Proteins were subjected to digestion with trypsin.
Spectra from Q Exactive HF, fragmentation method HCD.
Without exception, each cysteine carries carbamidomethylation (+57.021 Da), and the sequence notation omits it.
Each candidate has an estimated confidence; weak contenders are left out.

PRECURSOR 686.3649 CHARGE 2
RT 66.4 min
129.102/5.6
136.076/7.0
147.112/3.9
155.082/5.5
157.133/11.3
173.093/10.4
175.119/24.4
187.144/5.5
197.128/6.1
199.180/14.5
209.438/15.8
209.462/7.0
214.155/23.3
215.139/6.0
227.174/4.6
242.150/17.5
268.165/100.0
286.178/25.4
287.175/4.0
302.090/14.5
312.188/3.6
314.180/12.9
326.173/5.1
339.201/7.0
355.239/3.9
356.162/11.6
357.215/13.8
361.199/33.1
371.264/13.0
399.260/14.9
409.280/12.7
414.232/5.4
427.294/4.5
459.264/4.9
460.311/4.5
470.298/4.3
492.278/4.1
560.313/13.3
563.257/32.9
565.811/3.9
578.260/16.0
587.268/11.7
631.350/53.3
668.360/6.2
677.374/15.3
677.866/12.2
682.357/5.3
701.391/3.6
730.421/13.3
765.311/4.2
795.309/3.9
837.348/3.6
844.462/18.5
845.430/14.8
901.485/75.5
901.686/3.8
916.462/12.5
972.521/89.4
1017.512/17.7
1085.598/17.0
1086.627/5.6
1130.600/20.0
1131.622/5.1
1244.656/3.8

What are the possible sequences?
QILTAYLEHQR (90%)

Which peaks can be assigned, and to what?
y(1): 175.119
y(5): 682.357
y(6): 845.430
y(7): 916.462
y(8): 1017.512
y(9): 1130.600
y(9)(2+): 565.811
b(2): 242.150
b(3): 355.239
a(2): 214.155
precursor-H2O(2+): 677.374
precursor-NH3(2+): 677.866
Y immonium: 136.076